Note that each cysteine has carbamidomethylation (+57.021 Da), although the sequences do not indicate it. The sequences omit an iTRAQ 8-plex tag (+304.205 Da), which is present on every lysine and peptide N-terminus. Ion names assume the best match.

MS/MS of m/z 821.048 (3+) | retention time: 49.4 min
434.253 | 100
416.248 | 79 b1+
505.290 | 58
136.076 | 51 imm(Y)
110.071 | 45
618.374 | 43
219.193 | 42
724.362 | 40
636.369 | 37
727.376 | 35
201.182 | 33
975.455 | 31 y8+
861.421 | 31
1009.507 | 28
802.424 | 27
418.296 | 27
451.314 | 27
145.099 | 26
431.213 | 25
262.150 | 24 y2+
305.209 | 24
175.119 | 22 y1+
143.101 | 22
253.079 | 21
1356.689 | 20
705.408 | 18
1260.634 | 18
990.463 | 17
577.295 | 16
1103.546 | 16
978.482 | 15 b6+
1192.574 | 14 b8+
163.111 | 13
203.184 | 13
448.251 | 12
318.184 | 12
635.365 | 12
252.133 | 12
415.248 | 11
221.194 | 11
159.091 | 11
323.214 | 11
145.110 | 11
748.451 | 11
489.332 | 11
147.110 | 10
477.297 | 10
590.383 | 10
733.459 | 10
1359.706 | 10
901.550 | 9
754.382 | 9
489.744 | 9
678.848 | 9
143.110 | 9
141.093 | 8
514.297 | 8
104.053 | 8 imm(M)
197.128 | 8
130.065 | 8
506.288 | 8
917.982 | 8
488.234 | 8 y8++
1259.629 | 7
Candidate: Q(-nh3)IYGNDVDYMPQEMLDSR (40%); none of these (60%)
Neutral mass: 2460.122 Da

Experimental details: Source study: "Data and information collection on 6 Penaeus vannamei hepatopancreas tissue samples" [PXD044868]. The sample is from Penaeus vannamei. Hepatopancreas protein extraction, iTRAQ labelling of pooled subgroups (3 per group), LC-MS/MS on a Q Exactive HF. Experimental condition: material: hepatopancreas; treatment: white spot syndrome virus infection; time: 12 h post infection. Protease used: trypsin. Recorded on Q Exactive HF.